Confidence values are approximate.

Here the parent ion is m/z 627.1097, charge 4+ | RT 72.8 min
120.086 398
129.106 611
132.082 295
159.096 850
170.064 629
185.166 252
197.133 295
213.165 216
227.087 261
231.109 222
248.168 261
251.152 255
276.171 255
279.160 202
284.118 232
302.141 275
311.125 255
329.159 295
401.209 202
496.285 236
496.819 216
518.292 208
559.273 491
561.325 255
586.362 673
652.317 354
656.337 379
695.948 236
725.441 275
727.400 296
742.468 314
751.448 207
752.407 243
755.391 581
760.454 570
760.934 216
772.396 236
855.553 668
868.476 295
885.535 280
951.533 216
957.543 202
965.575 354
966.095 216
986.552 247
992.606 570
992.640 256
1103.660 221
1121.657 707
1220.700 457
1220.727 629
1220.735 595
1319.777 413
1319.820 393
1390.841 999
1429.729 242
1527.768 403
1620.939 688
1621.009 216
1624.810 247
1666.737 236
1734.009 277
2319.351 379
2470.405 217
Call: WGGFKPVLTEAVVEHLRPLQTK, 99%
Modifications: none | Error: +7.7 ppm | Intensity explained: 53% | Bonds covered: 14 of 21 | Protein's organism: Chlamydomonas reinhardtii | Order not shown by the fragments: G2-K5, P6-V7, P18-Q20, T21-K22
Peak annotations:
ion	m/z
immonium W	159.10
y(2)	248.17
internal TEA	302.14
internal TEAV	401.21
y(8)(2+)	496.82
b(5)-17	559.27
y(9)(2+)	561.33
y(5)	586.36
b(6)-17	656.34
y(6)-17	725.44
y(6)	742.47
y(13)-18(2+)	751.45
b(7)-17	755.39
y(13)(2+)	760.45
y(7)	855.55
b(8)-17	868.48
b(17)-18(2+)	951.53
y(17)(2+)	965.58
b(9)	986.55
y(8)	992.61
y(9)-18	1103.66
y(9)	1121.66
y(10)	1220.70
y(11)	1319.78
y(12)	1390.84
y(14)	1620.94
y(15)	1734.01
y(21)	2319.35

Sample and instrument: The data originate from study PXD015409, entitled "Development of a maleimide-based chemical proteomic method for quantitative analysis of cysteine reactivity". Species: Chlamydomonas reinhardtii. The study develops a chemical proteomic method that uses the thiol-specific probe N-propargylmaleimide to label reactive cysteines and quantify site-specific cysteine reactivity. The material is wild-type Chlamydomonas reinhardtii cells grown to mid-log phase. Experimental condition: strain: CC-2895 6145c mt-; genotype: wild type; material: cells; medium: Tris-acetate-phosphate (TAP); time: mid-log phase; treatment: N-propargylmaleimide labelling. The enzyme used for digestion was trypsin. The instrument was TripleTOF 5600.